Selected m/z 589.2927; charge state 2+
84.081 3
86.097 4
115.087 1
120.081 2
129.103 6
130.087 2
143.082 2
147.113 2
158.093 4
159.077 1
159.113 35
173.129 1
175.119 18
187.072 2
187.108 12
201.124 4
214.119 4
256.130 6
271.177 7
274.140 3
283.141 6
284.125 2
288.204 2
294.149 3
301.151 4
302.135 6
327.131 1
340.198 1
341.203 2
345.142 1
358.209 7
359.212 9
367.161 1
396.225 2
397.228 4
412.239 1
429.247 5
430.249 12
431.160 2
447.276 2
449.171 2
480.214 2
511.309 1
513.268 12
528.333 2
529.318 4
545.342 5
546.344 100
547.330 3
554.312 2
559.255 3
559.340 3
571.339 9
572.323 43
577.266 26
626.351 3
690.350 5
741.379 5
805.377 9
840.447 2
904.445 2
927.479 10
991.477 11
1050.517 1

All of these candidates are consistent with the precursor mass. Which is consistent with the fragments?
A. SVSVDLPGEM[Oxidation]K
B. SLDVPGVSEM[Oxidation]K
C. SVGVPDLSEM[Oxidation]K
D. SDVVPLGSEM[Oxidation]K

The answer is A. Number of matched b and y ions: 10 for A, 3 for B, 4 for C and 4 for D.

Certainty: almost certain
Explained peaks:
Imm-K-17	84.081
Imm-L/I	86.097
y1-18	129.103
y1-17	130.087
y1	147.113
a2	159.113
b2	187.108
b3-18	256.130
b3	274.140
internal PGE	284.125
y2	294.149
internal SVD	302.135
internal PGEM[Oxidation]	431.160
y4	480.214
y5-64	513.268
y5-18	559.255
y5	577.266
y6-64	626.351
y6	690.350
y7-64	741.379
y7	805.377
y8-64	840.447
y8	904.445
y9-64	927.479
y9	991.477